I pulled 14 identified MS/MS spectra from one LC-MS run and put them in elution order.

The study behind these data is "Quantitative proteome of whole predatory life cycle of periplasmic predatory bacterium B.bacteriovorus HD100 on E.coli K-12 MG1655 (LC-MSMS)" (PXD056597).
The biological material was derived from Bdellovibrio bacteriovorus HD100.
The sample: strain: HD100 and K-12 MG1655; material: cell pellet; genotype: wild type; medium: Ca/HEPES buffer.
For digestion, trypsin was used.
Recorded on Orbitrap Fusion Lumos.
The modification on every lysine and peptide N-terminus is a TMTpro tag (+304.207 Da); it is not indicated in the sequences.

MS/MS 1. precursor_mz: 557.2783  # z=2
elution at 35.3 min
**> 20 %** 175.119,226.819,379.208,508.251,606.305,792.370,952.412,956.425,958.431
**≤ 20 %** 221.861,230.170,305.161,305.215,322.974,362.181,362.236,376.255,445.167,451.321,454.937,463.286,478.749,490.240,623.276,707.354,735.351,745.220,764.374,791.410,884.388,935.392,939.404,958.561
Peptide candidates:
* GEDEGFR	99%
Bond coverage: 6 of 6; Protein's organism: Bdellovibrio bacteriovorus
Labelled peaks:
175.119  y1+
305.161  y2-NH3+
305.215  whole tag
362.181  y3-NH3+
362.236  b1+
379.208  y3+
463.286  a2+
490.240  y4-H2O+
508.251  y4+
606.305  b3+
623.276  y5+
707.354  a4+
735.351  b4+
764.374  a5+
792.370  b5+

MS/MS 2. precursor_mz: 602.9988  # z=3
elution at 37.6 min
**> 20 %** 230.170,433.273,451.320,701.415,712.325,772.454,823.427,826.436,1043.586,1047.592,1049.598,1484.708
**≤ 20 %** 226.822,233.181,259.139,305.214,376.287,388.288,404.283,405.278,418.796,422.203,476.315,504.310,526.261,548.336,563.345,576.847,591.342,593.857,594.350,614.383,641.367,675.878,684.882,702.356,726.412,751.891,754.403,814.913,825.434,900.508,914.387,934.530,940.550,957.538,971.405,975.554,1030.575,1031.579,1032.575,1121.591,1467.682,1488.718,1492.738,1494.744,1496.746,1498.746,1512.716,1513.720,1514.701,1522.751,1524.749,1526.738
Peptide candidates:
* VKGSDGESYTR	90%
Bond coverage: 7 of 10; Protein's organism: Bdellovibrio bacteriovorus
Labelled peaks:
259.139  y2-NH3+
305.214  whole tag
376.287  a1+
404.283  b1+
418.796  b2++
422.203  y3-NH3+
526.261  y4+
548.336  b5++
576.847  b6++
641.367  b7++
675.878  b8-H2O++
684.882  b8++
702.356  y10++
712.325  y6+
914.387  y8+
971.405  y9+

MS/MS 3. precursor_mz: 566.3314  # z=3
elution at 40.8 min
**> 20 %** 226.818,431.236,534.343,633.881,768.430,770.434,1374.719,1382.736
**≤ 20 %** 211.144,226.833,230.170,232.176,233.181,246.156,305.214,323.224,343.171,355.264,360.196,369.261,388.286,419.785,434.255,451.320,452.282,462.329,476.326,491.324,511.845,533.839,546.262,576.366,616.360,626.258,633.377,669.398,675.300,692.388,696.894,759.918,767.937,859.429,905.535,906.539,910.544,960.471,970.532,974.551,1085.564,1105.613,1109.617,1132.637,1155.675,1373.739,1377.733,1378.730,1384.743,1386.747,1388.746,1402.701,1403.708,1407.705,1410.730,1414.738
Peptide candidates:
* KTLAEDANAR	99%
Bond coverage: 8 of 9; Protein's organism: Bdellovibrio bacteriovorus
Labelled peaks:
246.156  y2+
305.214  whole tag
343.171  y3-NH3+
360.196  y3+
369.261  b1++
419.785  b2++
431.236  y4+
476.326  b3++
511.845  b4++
546.262  y5+
576.366  b5++
633.881  b6++
669.398  b7++
675.300  y6+
859.429  y8+
960.471  y9+

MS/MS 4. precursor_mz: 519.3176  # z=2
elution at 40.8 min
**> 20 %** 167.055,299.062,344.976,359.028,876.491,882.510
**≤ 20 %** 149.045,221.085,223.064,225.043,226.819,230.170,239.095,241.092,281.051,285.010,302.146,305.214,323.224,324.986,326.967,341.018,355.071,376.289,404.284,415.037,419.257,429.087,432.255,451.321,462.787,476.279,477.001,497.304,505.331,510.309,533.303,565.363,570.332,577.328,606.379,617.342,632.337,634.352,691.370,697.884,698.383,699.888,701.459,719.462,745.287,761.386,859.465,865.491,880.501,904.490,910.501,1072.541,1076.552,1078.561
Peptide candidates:
* VTTISGR	90%
Bond coverage: 4 of 6
Labelled peaks:
302.146  y3-NH3+
305.214  whole tag
376.289  a1+
404.284  b1+
432.255  y4+
505.331  b2+
510.309  p-H2O++
533.303  y5+
606.379  b3+
634.352  y6+
719.462  b4+

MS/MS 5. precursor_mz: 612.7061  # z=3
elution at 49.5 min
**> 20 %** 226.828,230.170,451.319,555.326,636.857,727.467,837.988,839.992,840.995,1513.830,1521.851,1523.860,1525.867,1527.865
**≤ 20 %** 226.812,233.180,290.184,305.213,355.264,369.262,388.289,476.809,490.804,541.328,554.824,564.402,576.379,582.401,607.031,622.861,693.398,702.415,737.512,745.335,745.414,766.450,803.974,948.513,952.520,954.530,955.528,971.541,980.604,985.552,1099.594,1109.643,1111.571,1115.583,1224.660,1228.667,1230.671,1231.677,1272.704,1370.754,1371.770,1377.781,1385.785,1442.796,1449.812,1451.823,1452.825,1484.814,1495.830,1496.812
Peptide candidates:
* KNEEYLK	99%
Bond coverage: 6 of 6; Protein's organism: Bdellovibrio bacteriovorus
Labelled peaks:
305.213  whole tag
369.262  b1++
451.319  y1+
490.804  b3++
555.326  b4++
564.402  y2+
607.031  p-NH3+++
636.857  b5++
693.398  b6++
727.467  y3+
737.512  b1+
980.604  b3+
985.552  y5+
1099.594  y6+
1109.643  b4+
1272.704  b5+
1385.785  b6+

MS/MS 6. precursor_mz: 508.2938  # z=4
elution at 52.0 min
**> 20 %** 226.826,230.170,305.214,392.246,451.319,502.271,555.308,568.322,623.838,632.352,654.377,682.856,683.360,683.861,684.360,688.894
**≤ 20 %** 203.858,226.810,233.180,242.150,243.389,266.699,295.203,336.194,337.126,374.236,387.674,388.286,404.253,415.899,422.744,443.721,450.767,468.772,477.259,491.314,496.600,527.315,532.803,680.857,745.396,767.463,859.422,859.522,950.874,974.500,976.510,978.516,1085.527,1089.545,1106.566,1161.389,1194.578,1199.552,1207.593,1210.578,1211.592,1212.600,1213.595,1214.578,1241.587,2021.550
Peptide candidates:
* SYVLQAQEAEKR	99%
Bond coverage: 8 of 11; Protein's organism: Bdellovibrio bacteriovorus
Labelled peaks:
242.150  LQ internal
305.214  whole tag
392.246  b1+
404.253  y4++
468.772  y5++
527.315  a2+
532.803  y6++
555.308  b2+
568.322  y7++
623.838  y8-NH3++
632.352  y8++
654.377  b3+
688.894  y9++
767.463  b4+

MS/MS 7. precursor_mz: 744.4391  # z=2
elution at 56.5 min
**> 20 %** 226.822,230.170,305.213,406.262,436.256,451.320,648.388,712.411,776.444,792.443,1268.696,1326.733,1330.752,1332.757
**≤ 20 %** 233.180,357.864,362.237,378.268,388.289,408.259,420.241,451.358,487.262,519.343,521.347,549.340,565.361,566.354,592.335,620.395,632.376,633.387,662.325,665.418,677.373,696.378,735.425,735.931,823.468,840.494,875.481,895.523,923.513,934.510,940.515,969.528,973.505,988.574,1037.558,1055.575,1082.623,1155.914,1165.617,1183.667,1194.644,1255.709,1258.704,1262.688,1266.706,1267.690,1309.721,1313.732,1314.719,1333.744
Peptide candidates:
* TIEQFNK	99%
Bond coverage: 6 of 6; Protein's organism: Bdellovibrio bacteriovorus
Labelled peaks:
305.213  whole tag
378.268  a1+
406.262  b1+
451.320  y1+
519.343  b2+
565.361  y2+
620.395  a3+
648.388  b3+
735.425  p-H2O++
735.931  p-NH3++
776.444  b4+
823.468  y4-NH3+
840.494  y4+
895.523  a5+
923.513  b5+
969.528  y5+
1037.558  b6+
1082.623  y6+

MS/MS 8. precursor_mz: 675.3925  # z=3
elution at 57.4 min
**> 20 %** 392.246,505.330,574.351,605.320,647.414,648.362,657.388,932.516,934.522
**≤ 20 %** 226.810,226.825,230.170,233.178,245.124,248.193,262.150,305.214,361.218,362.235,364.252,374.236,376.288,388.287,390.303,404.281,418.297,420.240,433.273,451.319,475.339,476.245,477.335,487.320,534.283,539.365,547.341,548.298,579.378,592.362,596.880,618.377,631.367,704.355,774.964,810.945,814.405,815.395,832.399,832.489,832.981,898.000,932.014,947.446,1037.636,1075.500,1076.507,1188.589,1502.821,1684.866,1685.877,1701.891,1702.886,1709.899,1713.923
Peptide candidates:
* VKLQDQIDDVSR	90%
Bond coverage: 9 of 11; Protein's organism: Bdellovibrio bacteriovorus
Labelled peaks:
245.124  y2-NH3+
262.150  y2+
305.214  whole tag
361.218  y3+
376.288  a1+
404.281  b1+
475.339  b3++
476.245  y4+
539.365  b4++
596.880  b5++
704.355  y6+
774.964  b8++
810.945  y11++
814.405  y7-H2O+
815.395  y7-NH3+
947.446  y8+
1075.500  y9+
1076.507  y9+ 13C
1188.589  y10+

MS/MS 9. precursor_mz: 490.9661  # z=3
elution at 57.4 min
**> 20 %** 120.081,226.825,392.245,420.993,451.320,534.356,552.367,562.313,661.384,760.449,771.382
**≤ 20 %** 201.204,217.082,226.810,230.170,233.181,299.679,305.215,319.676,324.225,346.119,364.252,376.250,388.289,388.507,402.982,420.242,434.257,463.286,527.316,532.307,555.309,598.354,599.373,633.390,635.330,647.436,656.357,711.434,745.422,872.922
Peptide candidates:
* EAGVVLM[+15.9949]K	99%
Bond coverage: 6 of 7; Protein's organism: Bdellovibrio bacteriovorus
Labelled peaks:
299.679  y2++
305.215  whole tag
434.257  b1+
451.320  y1+
534.356  y2-CH4SO+
562.313  b3+
598.354  y2+
633.390  a4+
647.436  y3-CH4SO+
661.384  b4+
711.434  y3+
760.449  b5+

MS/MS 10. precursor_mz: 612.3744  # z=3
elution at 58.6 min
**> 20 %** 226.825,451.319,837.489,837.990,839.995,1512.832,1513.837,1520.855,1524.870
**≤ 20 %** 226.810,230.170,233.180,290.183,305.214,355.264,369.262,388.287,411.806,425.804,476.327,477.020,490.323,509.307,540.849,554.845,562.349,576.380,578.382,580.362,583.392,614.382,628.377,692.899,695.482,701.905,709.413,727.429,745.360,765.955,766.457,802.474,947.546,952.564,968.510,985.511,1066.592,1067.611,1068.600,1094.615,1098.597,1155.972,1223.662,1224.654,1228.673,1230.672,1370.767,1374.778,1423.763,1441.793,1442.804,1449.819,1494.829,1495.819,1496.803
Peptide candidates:
* KIEEFEK	99%
Bond coverage: 6 of 6; Protein's organism: Bdellovibrio bacteriovorus
Labelled peaks:
305.214  whole tag
369.262  b1++
425.804  b2++
451.319  y1+
490.323  b3++
554.845  b4++
562.349  y2-H2O+
580.362  y2+
628.377  b5++
692.899  b6++
709.413  y3-H2O+
727.429  y3+
985.511  y5+
1098.597  y6+

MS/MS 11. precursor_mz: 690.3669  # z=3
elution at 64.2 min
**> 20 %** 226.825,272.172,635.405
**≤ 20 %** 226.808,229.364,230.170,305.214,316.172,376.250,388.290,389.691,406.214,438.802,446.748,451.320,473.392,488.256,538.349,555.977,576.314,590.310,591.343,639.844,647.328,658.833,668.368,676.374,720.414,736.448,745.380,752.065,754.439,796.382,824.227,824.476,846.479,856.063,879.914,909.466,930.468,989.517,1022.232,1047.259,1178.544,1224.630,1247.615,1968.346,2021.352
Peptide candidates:
* EGGTM[+15.9949]IYNFTPSK	99%
Bond coverage: 6 of 12; Protein's organism: Bdellovibrio bacteriovorus
Labelled peaks:
305.214  whole tag
451.320  y1+
538.349  y2+
635.405  y3+
736.448  y4+
796.382  b5+
909.466  b6+

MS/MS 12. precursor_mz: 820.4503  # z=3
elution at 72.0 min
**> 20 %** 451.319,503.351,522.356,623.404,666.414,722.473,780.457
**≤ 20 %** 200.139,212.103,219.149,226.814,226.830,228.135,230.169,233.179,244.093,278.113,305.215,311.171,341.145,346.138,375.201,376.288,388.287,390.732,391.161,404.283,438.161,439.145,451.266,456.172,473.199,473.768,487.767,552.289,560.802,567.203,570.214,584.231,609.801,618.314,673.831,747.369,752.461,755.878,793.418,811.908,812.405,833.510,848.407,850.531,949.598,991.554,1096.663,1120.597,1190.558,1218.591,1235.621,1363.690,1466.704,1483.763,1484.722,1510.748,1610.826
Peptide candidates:
* VVYNPNEDQFVQVTAK	99%
Bond coverage: 14 of 15; Protein's organism: Bdellovibrio bacteriovorus
Labelled peaks:
200.139  VQ-CO internal
212.103  NP internal
228.135  VQ internal
244.093  NE internal
278.113  YN internal
305.215  whole tag
341.145  PNE internal
375.201  QFV internal
376.288  a1+
391.161  DQF internal
404.283  b1+
451.319  y1+
456.172  PNED internal
503.351  b2+
522.356  y2+
584.231  PNEDQ internal
623.404  y3+
666.414  b3+
722.473  y4+
752.461  a4+
780.457  b4+
833.510  y5-NH3+
850.531  y5+
949.598  y6+
991.554  b6+
1096.663  y7+
1120.597  b7+
1218.591  b8-NH3+
1235.621  b8+
1363.690  b9+
1510.748  b10+

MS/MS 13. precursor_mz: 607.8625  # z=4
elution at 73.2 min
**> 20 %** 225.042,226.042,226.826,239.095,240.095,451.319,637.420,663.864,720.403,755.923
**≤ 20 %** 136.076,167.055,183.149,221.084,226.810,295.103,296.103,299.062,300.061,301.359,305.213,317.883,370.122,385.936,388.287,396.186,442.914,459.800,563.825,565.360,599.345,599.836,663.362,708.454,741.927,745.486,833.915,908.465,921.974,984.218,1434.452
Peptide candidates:
* EMKEAELAPLASVK	99%
Bond coverage: 8 of 13; Protein's organism: Bdellovibrio bacteriovorus
Labelled peaks:
305.213  whole tag
451.319  y1+
459.800  y6++
563.825  b4++
599.345  b5++
637.420  y3+
663.864  b6++
708.454  y4+
720.403  b7++
755.923  b8++

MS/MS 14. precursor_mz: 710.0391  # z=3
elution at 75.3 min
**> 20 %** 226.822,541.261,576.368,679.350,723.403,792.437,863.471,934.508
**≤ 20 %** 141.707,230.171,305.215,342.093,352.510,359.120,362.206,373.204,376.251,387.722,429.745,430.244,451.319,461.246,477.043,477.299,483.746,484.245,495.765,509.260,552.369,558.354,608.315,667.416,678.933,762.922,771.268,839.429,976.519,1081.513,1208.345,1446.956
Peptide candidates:
* ATVM[+15.9949]DQDLAAIAFAQSR	99%
Bond coverage: 11 of 16; Protein's organism: Bdellovibrio bacteriovorus
Labelled peaks:
305.215  whole tag
359.120  DQD internal
376.251  b1+
461.246  y4+
477.299  b2+
558.354  b3-H2O+
576.368  b3+
608.315  y5+
679.350  y6+
723.403  b4+
792.437  y7+
863.471  y8+
934.508  y9+
1081.513  b7+